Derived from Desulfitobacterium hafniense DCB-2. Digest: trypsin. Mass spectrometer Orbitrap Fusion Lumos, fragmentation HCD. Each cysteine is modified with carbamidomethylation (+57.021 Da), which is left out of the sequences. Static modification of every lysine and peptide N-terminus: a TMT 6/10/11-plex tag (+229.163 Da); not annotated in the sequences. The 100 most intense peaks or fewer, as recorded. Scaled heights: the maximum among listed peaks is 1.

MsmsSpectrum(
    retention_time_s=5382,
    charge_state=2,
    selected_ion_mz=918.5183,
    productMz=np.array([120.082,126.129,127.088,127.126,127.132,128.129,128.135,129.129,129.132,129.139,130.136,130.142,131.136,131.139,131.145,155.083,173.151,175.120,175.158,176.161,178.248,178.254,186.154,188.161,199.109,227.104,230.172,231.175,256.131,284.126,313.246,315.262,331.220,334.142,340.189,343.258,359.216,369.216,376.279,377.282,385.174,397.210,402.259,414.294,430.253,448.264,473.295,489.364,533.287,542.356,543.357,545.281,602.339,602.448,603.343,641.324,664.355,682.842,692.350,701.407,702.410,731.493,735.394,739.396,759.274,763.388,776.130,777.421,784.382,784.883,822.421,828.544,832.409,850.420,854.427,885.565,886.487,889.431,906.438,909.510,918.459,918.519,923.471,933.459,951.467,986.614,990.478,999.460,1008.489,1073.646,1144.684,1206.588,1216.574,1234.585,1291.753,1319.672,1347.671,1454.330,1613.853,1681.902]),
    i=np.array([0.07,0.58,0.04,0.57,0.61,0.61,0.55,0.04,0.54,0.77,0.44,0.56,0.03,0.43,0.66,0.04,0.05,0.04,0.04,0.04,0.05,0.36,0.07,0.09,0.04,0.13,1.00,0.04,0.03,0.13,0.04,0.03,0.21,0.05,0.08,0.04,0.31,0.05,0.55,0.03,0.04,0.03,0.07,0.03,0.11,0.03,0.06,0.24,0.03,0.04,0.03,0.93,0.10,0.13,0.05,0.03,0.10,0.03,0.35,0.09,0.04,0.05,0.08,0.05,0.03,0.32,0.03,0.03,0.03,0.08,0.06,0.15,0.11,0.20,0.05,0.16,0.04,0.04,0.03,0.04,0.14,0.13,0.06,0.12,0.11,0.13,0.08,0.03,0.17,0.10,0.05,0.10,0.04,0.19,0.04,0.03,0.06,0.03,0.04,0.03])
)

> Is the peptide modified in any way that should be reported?
No, there is none to report.

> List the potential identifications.
EADFASTGPEIIK (very strong, 99%)

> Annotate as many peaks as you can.
120.082 Imm-F, 126.129 tag reporter, 127.088 int GP-CO, 127.126 tag reporter, 127.132 tag reporter, 128.129 tag reporter, 128.135 tag reporter, 129.129 tag reporter, 129.132 tag reporter, 129.139 tag reporter, 130.136 tag reporter, 130.142 tag reporter, 131.136 tag reporter, 131.139 tag reporter, 131.145 tag reporter, 155.083 int GP, 199.109 int PE-CO, 227.104 int PE, 230.172 tag ion, 231.175 tag ion M+1, 256.131 int TGP, 284.126 int GPE, 331.220 a1, 334.142 int ADF, 340.189 int PEI, 359.216 b1, 376.279 y1, 377.282 y1 M+1, 385.174 int TGPE, 397.210 int GPEI, 402.259 a2, 430.253 b2, 489.364 y2, 545.281 b3, 602.448 y3, 664.355 a4, 692.350 b4, 731.493 y4, 735.394 a5, 763.388 b5, 822.421 a6, 828.544 y5, 832.409 b6-H2O, 850.420 b6, 885.565 y6, 909.510 precursor-H2O²⁺, 918.519 precursor²⁺, 923.471 a7, 933.459 b7-H2O, 951.467 b7, 986.614 y7, 990.478 b8-H2O, 1008.489 b8, 1073.646 y8, 1144.684 y9, 1206.588 a10, 1216.574 b10-H2O, 1234.585 b10, 1291.753 y10, 1319.672 a11, 1347.671 b11

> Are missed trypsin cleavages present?
Count: 0.

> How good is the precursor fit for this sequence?
Compared with the calculated m/z (918.5114), the error amounts to +7.5 ppm.

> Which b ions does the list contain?
b1, b2, b3, b4, b5, b6, b7, b8, b10 and b11.